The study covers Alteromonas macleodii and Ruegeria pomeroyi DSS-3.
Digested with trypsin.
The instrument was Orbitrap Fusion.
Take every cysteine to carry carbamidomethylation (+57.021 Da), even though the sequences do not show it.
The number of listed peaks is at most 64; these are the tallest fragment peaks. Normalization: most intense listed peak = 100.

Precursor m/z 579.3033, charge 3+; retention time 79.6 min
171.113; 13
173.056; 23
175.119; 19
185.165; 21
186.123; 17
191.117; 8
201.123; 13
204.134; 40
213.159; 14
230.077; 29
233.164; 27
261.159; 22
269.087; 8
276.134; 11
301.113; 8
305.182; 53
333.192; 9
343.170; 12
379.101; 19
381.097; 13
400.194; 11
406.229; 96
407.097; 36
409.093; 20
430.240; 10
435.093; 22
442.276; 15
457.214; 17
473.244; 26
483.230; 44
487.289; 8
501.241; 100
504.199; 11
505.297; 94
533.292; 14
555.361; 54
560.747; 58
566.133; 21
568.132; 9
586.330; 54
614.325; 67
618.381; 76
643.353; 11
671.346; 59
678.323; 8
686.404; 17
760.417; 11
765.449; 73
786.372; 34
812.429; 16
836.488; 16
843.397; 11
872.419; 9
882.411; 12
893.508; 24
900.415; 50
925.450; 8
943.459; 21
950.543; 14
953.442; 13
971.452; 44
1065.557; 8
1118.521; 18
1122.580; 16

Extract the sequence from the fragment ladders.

The neutral mass calculated from the precursor m/z 579.3033 and charge 3+ is 1734.888 Da.

y ladder from the C-terminus, baseline water + proton = 19.018:
y2 204.134: +185.116 = a gap that may be G + K (this step gives no order)
y3 305.182: +101.048 = T
y4 406.229: +101.047 = T
y5 505.297: +99.068 = V
y6 618.381: +113.084 = L/I
y7 765.449: +147.068 = F
y8 836.488: +71.039 = A
y9 893.508: +57.020 = G
y11 1065.557: +172.049 = a gap that may be D + G (this step gives no order)
y12 1122.580: +57.023 = G
MH+ exceeds the last y ion by 613.32, corresponding to a gap, not read here

We read the b series from the N-terminus, starting from a proton (1.007):
b 343.170: +342.163 = a gap that may be R + W (this step gives no order)
b 400.194: +57.024 = G
b 501.241: +101.047 = T
b 614.325: +113.084 = L/I
b 671.346: +57.021 = G
b 786.372: +115.026 = maybe D
b 843.397: +57.025 = G
b 900.415: +57.018 = G
b 971.452: +71.037 = A
b 1118.521: +147.069 = F

These singly charged ions give only part of the sequence: <gap 342.163>GTLG<gap 115.026>GGAFLVTT<gap 185.116>. L is written for L/I.

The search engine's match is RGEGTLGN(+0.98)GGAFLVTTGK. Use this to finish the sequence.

342.163: RGE, 342.165 by calculation
115.026: N(+0.98), 115.027 by calculation
185.116: GK, 185.116 by calculation
The peptide's calculated mass is 1734.890 Da.

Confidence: 99%
Matched peaks: 204.134 -> y2+, 305.182 -> y3+, 406.229 -> y4+, 505.297 -> y5+, 618.381 -> y6+, 765.449 -> y7+, 836.488 -> y8+, 893.508 -> y9+, 1065.557 -> y11+, 1122.580 -> y12+, 343.170 -> b3+, 400.194 -> b4+, 501.241 -> b5+, 614.325 -> b6+, 671.346 -> b7+, 786.372 -> b8+, 843.397 -> b9+, 900.415 -> b10+, 971.452 -> b11+, 1118.521 -> b12+, 186.123 -> y2-H2O+, 487.289 -> y5-H2O+, 483.230 -> b5-H2O+, 882.411 -> b10-H2O+, 953.442 -> b11-H2O+, 473.244 -> a5+, 586.330 -> a6+, 643.353 -> a7+, 872.419 -> a10+, 943.459 -> a11+, 171.113 -> internal LG, 173.056 -> internal GN(+0.98), 185.165 -> internal LV-CO, 201.123 -> internal VT, 213.159 -> internal LV, 230.077 -> internal GN(+0.98)G, 233.164 -> internal FL-CO, 261.159 -> internal FL, 276.134 -> internal GAF, 301.113 -> internal N(+0.98)GGA